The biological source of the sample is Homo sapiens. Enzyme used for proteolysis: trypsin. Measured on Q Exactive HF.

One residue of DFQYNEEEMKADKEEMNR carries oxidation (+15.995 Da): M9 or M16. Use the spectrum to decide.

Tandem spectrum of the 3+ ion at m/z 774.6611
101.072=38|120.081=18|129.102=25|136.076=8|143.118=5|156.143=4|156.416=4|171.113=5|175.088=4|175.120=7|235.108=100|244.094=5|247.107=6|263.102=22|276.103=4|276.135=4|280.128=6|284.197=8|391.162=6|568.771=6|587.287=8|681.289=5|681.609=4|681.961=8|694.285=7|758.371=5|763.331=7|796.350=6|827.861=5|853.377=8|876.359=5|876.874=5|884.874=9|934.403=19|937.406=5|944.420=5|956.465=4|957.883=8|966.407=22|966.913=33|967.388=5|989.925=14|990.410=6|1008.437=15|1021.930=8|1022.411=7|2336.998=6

Looking at y9 2+ at 568.771, y5 at 694.285 and y8 at 1008.437, the match is with M16, not with M9. Site assignment: M16 (DFQYNEEEMKADKEEM[+15.9949]NR).

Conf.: 99%
Peaks accounted for: 175.120 -> y1 | 694.285 -> y5 | 937.406 -> y7 | 1008.437 -> y8 | 568.771 -> y9 2+ | 763.331 -> y12 2+ | 827.861 -> y13 2+ | 884.874 -> y14 2+ | 966.407 -> y15 2+ | 263.102 -> b2 | 391.162 -> b3 | 876.359 -> y14-NH3 2+ | 934.403 -> y15-CH4SO 2+ | 957.883 -> y15-NH3 2+ | 1021.930 -> y16-NH3 2+ | 235.108 -> a2 | 244.094 -> NE internal | 276.135 -> FQ internal | 101.072 -> Imm-Q | 120.081 -> Imm-F | 136.076 -> Imm-Y | 966.913 -> y15 2+ isotope